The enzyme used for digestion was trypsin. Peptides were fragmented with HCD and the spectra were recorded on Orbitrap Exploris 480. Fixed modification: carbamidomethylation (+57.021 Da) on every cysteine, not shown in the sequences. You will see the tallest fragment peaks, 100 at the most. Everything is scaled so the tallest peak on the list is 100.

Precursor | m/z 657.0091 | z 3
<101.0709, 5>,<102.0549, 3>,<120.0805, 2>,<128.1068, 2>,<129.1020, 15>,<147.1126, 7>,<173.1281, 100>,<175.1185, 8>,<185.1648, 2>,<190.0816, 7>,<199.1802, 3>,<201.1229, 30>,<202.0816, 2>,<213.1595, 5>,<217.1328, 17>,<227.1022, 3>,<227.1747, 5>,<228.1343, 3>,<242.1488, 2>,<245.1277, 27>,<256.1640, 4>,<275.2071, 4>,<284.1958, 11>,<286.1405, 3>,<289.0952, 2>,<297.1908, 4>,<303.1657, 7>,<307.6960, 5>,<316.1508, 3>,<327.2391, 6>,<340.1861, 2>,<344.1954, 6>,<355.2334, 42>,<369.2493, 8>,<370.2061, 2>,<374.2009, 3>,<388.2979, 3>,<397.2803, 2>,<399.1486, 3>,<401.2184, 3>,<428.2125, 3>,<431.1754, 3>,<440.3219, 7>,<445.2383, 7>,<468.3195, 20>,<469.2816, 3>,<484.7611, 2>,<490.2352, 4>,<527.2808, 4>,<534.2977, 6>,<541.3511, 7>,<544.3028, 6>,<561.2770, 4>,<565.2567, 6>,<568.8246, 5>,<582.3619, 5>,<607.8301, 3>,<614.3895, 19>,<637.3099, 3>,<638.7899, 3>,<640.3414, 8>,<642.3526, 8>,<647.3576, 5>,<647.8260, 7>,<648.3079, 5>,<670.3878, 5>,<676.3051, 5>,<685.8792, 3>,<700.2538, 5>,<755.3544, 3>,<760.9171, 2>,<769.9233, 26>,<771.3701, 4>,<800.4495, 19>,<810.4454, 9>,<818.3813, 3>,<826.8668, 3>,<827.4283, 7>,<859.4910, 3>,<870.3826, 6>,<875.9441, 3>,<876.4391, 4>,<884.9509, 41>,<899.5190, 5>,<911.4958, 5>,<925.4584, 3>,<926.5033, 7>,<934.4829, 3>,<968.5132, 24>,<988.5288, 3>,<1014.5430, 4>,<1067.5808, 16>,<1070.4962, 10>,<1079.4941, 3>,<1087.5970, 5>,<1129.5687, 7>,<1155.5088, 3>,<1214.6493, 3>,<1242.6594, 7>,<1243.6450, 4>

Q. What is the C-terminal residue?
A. Lysine, written K.

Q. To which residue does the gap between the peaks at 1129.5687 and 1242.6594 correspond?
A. The step is 113.0907; leucine or isoleucine (L/I) has residue mass 113.0841 and matches it.

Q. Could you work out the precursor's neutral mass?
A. The m/z less the proton mass (1.00728), all multiplied by 3, is 1968.005 Da.

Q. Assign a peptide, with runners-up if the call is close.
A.
- TVDDPAKLDDVGEPELKK 99%

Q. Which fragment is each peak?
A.
m/z 173.1281: a2
m/z 884.9509: y16++
m/z 201.1229: b2
m/z 769.9233: y14++
m/z 800.4495: y7
m/z 614.3895: y5
m/z 129.1020: y1-H2O
m/z 1070.4962: b10
m/z 1129.5687: y10
m/z 1242.6594: y11
m/z 147.1126: y1
m/z 899.5190: y8
m/z 307.6960: y5++
m/z 876.4391: y16-NH3++
m/z 1014.5430: y9
m/z 297.1908: internal PAK
m/z 275.2071: y2
m/z 316.1508: b3
m/z 102.0549: immonium E
m/z 431.1754: b4
m/z 399.1486: internal DDPA
m/z 934.4829: y17++
m/z 227.1022: internal EP
m/z 286.1405: internal VGE
m/z 875.9441: y16-H2O++
m/z 685.8792: y12++
m/z 760.9171: y14-H2O++
m/z 340.1861: internal PEL

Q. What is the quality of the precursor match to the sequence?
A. m/z calculated: 657.0090. Resulting error: +0.2 ppm.